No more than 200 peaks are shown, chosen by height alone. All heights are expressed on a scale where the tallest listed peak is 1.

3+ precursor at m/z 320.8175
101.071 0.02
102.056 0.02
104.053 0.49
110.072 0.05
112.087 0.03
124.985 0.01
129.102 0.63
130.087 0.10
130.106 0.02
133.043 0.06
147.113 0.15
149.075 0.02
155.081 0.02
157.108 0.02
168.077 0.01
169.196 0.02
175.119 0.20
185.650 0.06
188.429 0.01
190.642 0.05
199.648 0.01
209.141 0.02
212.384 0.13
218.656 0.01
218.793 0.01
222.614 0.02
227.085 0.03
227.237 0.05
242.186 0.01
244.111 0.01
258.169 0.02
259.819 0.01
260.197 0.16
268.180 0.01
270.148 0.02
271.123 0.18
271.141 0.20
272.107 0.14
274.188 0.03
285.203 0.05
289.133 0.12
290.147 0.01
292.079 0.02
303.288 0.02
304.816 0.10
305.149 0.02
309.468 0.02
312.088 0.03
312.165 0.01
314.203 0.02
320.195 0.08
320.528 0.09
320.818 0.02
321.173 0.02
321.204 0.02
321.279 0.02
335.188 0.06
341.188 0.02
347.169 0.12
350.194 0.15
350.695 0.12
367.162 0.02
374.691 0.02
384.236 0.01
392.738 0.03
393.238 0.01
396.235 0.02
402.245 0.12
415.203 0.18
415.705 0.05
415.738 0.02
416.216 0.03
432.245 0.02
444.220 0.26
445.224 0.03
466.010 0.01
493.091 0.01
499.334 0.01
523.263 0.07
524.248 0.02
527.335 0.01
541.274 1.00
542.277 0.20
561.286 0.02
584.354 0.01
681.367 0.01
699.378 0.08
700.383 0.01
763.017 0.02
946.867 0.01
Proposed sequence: MC[Carbamidomethyl]KPPGDR
Confidence in the match: 0.99
Next best: n/a
Molecular formula: C38H65N13O12S2; Monoisotopic mass: 959.4317 Da; Observed mass: 959.431 Da
Labelled peaks:
ion	m/z
imm M	104.05
imm R-NH3	112.09
imm C(cam)	133.04
int. PG	155.08
y(1)-H2O	157.11
y(1)	175.12
y(4)²⁺	222.61
y(5)²⁺	271.14
int. C[Carbamidomethyl]K	289.13
y(2)	290.15
b(2)	292.08
prec³⁺	320.82
y(6)²⁺	335.19
y(3)	347.17
int. PPGD	367.16
y(7)²⁺	415.20
y(7)²⁺ M+1	415.71
y(4)	444.22
y(4) M+1	445.22
y(5)-H2O	523.26
y(5)-NH3	524.25
y(5)	541.27
y(5) M+1	542.28

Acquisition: The analysed material came from Homo sapiens. Experimental condition: strain: U2OS; material: cells; method: Q Exactive HF; fraction: F2. The digesting enzyme was trypsin. Acquired with HCD fragmentation.